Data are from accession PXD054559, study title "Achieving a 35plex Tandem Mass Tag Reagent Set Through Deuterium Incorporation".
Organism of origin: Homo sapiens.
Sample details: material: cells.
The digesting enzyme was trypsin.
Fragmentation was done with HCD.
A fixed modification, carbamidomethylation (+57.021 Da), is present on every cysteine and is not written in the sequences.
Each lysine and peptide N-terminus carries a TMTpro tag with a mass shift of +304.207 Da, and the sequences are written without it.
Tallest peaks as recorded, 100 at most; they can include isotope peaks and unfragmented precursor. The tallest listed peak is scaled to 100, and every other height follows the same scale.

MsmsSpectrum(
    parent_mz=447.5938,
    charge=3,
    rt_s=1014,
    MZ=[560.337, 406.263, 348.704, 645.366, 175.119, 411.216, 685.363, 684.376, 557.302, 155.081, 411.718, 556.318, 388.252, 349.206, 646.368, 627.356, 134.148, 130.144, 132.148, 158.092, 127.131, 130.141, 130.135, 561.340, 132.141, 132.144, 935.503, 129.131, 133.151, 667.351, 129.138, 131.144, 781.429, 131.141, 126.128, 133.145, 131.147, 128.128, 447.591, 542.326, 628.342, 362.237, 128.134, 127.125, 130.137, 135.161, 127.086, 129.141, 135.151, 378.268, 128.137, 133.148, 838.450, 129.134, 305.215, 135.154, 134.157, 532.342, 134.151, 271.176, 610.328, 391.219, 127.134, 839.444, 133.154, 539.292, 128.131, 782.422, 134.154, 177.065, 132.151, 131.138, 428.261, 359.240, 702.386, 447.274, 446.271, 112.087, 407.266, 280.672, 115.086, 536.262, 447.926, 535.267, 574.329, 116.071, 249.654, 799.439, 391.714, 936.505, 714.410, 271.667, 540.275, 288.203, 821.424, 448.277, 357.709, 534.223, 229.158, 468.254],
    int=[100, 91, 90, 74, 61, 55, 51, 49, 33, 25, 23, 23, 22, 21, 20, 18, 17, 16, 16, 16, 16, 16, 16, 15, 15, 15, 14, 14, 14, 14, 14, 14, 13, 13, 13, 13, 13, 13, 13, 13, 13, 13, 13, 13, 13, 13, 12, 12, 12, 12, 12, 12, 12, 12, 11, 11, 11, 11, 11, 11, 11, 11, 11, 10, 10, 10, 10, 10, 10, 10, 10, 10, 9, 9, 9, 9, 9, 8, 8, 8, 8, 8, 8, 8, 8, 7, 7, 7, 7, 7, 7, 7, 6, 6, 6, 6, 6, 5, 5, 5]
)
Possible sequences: unidentified
Observed mass: 1339.760 Da